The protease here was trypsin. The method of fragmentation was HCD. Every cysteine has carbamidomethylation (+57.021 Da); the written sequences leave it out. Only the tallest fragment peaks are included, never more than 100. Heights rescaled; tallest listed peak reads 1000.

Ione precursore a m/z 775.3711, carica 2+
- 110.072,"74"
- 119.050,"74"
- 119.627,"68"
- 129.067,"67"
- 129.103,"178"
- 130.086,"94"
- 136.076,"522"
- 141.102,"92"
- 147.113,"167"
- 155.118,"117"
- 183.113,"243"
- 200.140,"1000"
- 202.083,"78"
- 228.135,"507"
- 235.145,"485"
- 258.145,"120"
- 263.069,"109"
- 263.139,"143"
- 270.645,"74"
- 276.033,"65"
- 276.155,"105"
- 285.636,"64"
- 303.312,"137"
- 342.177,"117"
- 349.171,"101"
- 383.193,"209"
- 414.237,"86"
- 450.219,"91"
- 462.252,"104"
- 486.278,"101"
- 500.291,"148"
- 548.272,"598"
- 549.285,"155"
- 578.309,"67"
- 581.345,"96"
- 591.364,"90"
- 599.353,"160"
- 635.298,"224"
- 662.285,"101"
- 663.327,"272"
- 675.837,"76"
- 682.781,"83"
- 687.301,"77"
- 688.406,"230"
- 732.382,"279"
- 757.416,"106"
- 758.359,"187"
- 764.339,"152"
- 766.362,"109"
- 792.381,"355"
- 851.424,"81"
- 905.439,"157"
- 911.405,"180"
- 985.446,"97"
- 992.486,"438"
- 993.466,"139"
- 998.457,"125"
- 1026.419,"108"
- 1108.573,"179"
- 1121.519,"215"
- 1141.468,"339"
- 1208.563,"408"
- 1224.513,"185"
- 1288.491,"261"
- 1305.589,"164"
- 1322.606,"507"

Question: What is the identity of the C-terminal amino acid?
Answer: Lysine, K.

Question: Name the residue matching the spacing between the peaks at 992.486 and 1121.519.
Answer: Here the gap is 129.033, a match for glutamate (E) with its residue mass of 129.043.

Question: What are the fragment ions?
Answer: y(1) +K 147.11, y(2) +E 276.16, y(4) +SV 462.25, y(5) +S 549.29, y(6) +N 663.33, y(7) +E 792.38, y(9) +SL 992.49, y(10) +E 1121.52, y(11) +S 1208.56, y(12) +N 1322.61, b(2) +NL 228.14, b(3) +N 342.18, b(7) 758.36, y(1)-H2O 129.10, y(1)-NH3 130.09, y(2)-H2O 258.15, y(12)-NH3 1305.59, a(2) 200.14, precursor-H2O(2+) 766.36, int NS 202.08

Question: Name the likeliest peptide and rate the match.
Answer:
- NLNSESLENSSVEK [99%]

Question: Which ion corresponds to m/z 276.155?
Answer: That's y(2) at m/z 276.155, in other words the last 2 residues (EK), charge 1+.

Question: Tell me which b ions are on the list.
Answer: b2, b3 and b7.

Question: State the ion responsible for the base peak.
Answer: The peak at m/z 200.140 is the ion a(2), which here means the first 2 residues (NL), charge 1+, minus CO.